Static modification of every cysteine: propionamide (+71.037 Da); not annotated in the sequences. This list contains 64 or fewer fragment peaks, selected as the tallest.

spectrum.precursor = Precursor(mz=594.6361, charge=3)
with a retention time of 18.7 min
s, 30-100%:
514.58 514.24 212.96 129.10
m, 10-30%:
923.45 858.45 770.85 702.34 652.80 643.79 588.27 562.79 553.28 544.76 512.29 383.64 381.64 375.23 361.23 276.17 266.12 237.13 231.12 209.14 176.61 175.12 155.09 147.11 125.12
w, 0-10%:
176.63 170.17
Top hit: LKHVESFGDQEHVTR
Match confidence: 98%
Other possibilities: none
PTMs: none; Chemical formula: C77H120N24O25; Precursor mass error: +0.5 ppm; Explained intensity: 43%; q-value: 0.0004; Protein match: LDL receptor related protein associated protein 1 (LRPAP1, A0A3Q1MD85); Organism: Bos taurus; Residues the ladder does not order: L1-K2, F7-E11
Explained peaks: y1 175.12 | y2 276.17 | b3-H2O 361.23 | y3 375.23 | y4 512.29 | y13(3+) 514.24 | y13(3+) isotope 514.58 | y9(2+) 544.76 | y10(2+) 588.27 | y11-H2O(2+) 643.79 | y11(2+) 652.80 | y12(2+) 702.34

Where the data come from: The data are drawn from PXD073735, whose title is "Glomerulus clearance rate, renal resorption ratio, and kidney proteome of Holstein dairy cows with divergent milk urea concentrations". Sample source (organism): Bos taurus. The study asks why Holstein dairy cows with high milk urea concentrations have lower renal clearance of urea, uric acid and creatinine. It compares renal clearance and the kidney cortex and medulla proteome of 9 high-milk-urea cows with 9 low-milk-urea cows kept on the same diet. Protein digestion was performed with trypsin. Note that the instrument was Q Exactive HF.